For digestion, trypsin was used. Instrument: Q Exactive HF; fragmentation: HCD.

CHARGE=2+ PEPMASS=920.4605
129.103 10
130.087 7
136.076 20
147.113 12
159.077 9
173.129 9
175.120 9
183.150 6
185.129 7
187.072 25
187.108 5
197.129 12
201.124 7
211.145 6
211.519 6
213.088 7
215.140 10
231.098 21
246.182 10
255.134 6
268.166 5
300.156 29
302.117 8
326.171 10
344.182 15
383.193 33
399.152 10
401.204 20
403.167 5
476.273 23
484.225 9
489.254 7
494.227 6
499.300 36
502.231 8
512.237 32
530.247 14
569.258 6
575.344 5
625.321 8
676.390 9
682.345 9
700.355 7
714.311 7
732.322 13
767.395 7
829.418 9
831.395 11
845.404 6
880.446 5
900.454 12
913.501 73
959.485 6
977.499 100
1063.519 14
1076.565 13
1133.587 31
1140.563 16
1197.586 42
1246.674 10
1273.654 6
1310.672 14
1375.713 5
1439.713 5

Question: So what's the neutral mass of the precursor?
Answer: 1838.906 Da, calculated as (m/z − 1.00728) × 2.

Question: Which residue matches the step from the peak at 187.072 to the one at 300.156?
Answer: Gap: 113.084 | Match: leucine or isoleucine (L/I) | Residue mass: 113.084

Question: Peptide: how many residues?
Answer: Residue count: 17.

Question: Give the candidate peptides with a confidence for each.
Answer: DALTELGYPGM(+15.99)TVTEVK 0.98

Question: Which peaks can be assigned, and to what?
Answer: y1-18 129.103; y1-17 130.087; Y immonium 136.076; y1 147.113; a2 159.077; int TV-28 173.129; int AL 185.129; b2 187.072; int LT-18 197.129; int TV 201.124; int TE-18 213.088; int LT 215.140; int TE 231.098; y2 246.182; b3 300.156; int PGM(+15.99) 302.117; int LTE-18 326.171; int LTE 344.182; b4-18 383.193; b4 401.204; int PGM(+15.99)T 403.167; y4 476.273; y9^2 489.254; int PGM(+15.99)TV 502.231; b5-18 512.237; b5 530.247; y5 575.344; b6-18 625.321; y6 676.390; b7-18 682.345; b7 700.355; b8-18 845.404; y8 880.446; y9-64 913.501; y9-18 959.485; y9 977.499; y10-64 1076.565; y11-64 1133.587; y10 1140.563; y11 1197.586; y12-64 1246.674; y12 1310.672; y13-64 1375.713; y13 1439.713

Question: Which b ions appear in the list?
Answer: b2, b3, b4, b5 and b7.

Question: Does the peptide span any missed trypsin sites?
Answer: No, none.